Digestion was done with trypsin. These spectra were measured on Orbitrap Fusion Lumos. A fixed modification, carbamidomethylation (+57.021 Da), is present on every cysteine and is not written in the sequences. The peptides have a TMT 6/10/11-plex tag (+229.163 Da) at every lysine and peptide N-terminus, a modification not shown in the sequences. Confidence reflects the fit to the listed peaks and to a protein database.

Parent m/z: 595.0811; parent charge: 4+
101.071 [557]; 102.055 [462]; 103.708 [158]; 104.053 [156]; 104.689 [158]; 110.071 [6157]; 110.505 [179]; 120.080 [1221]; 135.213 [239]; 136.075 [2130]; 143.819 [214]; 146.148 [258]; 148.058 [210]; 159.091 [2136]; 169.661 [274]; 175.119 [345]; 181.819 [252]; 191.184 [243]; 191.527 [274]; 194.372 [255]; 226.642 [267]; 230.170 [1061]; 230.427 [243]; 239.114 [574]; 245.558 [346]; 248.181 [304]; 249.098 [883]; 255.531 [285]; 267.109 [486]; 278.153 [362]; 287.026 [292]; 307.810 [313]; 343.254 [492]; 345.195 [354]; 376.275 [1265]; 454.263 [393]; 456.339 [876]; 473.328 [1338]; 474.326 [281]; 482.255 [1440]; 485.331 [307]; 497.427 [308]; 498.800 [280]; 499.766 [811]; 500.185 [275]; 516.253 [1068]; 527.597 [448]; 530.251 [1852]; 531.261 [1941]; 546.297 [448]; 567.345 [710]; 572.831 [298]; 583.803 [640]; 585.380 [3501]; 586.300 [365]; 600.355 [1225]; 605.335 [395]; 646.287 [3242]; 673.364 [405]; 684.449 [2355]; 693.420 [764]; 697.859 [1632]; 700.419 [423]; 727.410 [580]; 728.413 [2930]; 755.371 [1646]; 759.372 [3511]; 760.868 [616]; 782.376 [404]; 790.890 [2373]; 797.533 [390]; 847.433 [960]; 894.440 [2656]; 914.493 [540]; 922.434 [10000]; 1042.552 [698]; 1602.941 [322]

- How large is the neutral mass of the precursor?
  The m/z less the proton mass (1.00728), all multiplied by 4, is 2376.295 Da.

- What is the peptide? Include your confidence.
  LLEVLADLDRAHEELQQR (confidence 0.99)

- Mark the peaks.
  101.07 (Q immonium) | 102.06 (E immonium) | 110.07 (H immonium) | 175.12 (y1) | 230.17 (cleaved tag) | 239.11 (internal HE-CO) | 249.10 (internal HE-H2O) | 267.11 (internal HE) | 343.25 (b1) | 456.34 (b2) | 527.60 (y13 3+) | 583.80 (y9 2+) | 585.38 (b3) | 673.36 (y5) | 684.45 (b4) | 697.86 (y11 2+) | 755.37 (y12 2+) | 782.38 (y13-NH3 2+) | 790.89 (y13 2+) | 797.53 (b5) | 847.43 (y14 2+) | 922.43 (y7-NH3)